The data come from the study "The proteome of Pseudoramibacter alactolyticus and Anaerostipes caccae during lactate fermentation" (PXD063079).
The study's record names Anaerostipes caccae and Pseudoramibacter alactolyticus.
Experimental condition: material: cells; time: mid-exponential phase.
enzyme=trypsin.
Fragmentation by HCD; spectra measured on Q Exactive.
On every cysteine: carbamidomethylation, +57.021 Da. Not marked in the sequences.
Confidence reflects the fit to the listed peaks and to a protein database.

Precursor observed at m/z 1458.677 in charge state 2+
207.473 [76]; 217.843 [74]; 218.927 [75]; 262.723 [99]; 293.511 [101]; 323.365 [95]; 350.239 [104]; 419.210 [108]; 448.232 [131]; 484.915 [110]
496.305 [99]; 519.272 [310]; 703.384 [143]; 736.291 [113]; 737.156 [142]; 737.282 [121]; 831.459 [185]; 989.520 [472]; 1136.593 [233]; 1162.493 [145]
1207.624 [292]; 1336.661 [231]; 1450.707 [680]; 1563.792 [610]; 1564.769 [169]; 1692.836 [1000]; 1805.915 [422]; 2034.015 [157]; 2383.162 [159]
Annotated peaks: 448.232 (y3+ +CIR), 519.272 (y4+ +A), 703.384 (y6+ +AL), 831.459 (y7+ +Q), 989.520 (y9+ +SA), 1136.593 (y10+ +F), 1207.624 (y11+ +A), 1336.661 (y12+ +E), 1450.707 (y13+ +N), 1563.792 (y14+ +L), 1692.836 (y15+ +E), 1805.915 (y16+ +I), 2034.015 (y18+ +DL), 736.291 (b7+)
Sequence: TGLSM(+15.99)DDM(+15.99)DLIELNEAFSAQALACIR (confident, 99%)
Modified residues: oxidation on M5 and oxidation on M8
Explained intensity: 75%
Measured neutral mass: 2915.339 Da
Residues the ladder does not order: T1-D7, D9-L10, S18-A19, A21-L22, C24-R26